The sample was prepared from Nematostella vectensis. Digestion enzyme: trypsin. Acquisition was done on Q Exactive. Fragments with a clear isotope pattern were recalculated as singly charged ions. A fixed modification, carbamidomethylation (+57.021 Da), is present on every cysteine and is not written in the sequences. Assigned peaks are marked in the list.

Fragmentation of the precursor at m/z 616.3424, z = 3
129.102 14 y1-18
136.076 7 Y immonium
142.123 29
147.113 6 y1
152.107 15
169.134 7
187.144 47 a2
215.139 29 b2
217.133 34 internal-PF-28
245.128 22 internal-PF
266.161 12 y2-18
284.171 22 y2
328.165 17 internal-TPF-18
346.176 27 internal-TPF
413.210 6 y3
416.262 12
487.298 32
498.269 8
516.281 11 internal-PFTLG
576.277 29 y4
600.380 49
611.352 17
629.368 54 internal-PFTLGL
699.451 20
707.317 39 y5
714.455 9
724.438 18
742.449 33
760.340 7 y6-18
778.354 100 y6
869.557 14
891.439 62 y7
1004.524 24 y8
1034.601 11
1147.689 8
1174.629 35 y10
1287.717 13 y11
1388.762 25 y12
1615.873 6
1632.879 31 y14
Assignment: LTPFTLGLLIAMYEHK (high)
Modified residues: none | Calculated monoisotopic mass: 1846.0063 Da | Precursor mass error: -0.5 ppm | Backbone bonds with an ion: 12 of 15 | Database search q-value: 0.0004 | Taxon: Nematostella vectensis | Neutral mass: 1846.005 Da | Order taken from the database: L1-T2, P3-F4, G7-L8